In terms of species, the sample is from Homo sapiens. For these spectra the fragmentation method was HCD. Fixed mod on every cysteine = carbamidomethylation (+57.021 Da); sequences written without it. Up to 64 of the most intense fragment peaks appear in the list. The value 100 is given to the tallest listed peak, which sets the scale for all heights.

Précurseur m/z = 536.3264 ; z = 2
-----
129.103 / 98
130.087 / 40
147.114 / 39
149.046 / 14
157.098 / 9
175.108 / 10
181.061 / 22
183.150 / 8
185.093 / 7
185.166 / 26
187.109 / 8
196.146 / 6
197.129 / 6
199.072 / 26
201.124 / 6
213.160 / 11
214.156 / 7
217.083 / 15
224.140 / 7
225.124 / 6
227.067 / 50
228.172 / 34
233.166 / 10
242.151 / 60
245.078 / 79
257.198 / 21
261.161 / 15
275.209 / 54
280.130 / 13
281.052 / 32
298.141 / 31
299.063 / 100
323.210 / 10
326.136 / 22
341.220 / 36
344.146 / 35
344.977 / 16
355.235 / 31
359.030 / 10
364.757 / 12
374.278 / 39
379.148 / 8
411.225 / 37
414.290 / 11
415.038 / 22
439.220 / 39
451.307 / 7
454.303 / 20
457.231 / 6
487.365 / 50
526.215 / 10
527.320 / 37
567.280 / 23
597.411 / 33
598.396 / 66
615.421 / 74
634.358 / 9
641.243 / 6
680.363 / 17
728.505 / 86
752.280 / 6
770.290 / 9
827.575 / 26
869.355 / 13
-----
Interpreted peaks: {"y1-H2O": 129.103, "y1-NH3": 130.087, "y1": 147.114, "internal-VI-CO": 185.166, "internal-VI": 213.160, "internal-IQ-CO": 214.156, "a2": 217.083, "b2-H2O": 227.067, "internal-VK": 228.172, "internal-IQ": 242.151, "b2": 245.078, "y2-H2O": 257.198, "y2": 275.209, "b3-H2O": 326.136, "internal-VIQ": 341.220, "b3": 344.146, "internal-IQI": 355.235, "y6++": 364.757, "y3": 374.278, "y7++": 414.290, "b4-H2O": 439.220, "internal-VIQI": 454.303, "b4": 457.231, "y4": 487.365, "p-H2O++": 527.320, "b5-H2O": 567.280, "y5-NH3": 598.396, "y5": 615.421, "b6-H2O": 680.363, "y6": 728.505, "y7": 827.575}
Peptide matches:
#1 EDVIQIVKK - confident, 99%
Modifications: none
Chemical formula: C48H86N12O15
Mass error: +4.4 ppm
Explained intensity: 69%
Observed mass: 1070.638 Da
Order not fixed by the main ion series: E1-D2